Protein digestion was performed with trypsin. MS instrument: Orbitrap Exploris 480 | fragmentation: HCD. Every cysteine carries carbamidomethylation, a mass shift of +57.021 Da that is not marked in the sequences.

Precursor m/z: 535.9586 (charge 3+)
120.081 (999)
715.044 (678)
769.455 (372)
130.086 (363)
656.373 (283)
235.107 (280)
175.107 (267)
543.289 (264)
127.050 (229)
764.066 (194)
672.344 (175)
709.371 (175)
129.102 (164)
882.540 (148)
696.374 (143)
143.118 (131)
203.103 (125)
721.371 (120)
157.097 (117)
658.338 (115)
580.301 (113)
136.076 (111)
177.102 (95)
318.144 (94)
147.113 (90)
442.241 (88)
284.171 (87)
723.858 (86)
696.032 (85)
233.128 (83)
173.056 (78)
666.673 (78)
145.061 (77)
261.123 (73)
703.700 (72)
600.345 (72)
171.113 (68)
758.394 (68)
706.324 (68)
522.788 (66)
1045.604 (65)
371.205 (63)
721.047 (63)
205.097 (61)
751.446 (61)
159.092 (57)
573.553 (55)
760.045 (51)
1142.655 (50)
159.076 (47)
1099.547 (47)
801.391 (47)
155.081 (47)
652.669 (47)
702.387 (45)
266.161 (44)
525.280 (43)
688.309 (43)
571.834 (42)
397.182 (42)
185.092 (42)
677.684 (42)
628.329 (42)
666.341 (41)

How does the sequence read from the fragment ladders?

The precursor at m/z 535.9586, charge 3+, has a neutral mass of 1604.854 Da.

y series, C-terminal residue first, counted from water plus a proton (19.018):
y1 147.113: +128.095 = K
y2 284.171: +137.058 = H
y3 371.205: +87.034 = S
y4 442.241: +71.036 = A
y5 543.289: +101.048 = T
y6 656.373: +113.084 = L/I
y7 769.455: +113.082 = L/I
y8 882.540: +113.085 = L/I
y9 1045.604: +163.064 = Y
y10 1142.655: +97.051 = P
The gap from the last y ion to the whole peptide (MH+) is 463.21, which corresponds to residues not identified by this step

These steps get as far as [gap 463.21]PYLLLTASHK, leaving the gaps open. Read L as L or I.

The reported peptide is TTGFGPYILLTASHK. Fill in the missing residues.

463.21: TTGFG, 463.207 by calculation
Calculated mass 1604.856 Da; observed 1604.854 Da.

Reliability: 0.99
Matched peaks: y1 +K 147.113, y2 +H 284.171, y3 +S 371.205, y4 +A 442.241, y5 +T 543.289, y6 +L 656.373, y7 +L 769.455, y8 +I 882.540, y9 +Y 1045.604, y10 +P 1142.655, y10++ 571.834, y11++ +G 600.345, y13++ +GF 702.387, b2 +TT 203.103, y1-H2O 129.102, y1-NH3 130.086, y2-H2O 266.161, y3-H2O++ 177.102, y5-H2O 525.280, y7-H2O 751.446, b2-H2O 185.092, b7-H2O 706.324, b14-H2O++ 721.371, a2 175.107, internal GP 155.081, internal TG 159.076, internal GF 205.097, internal PY-CO 233.128, internal PY 261.123, internal GPY 318.144, internal TASH 397.182, imm. F 120.081, imm. Y 136.076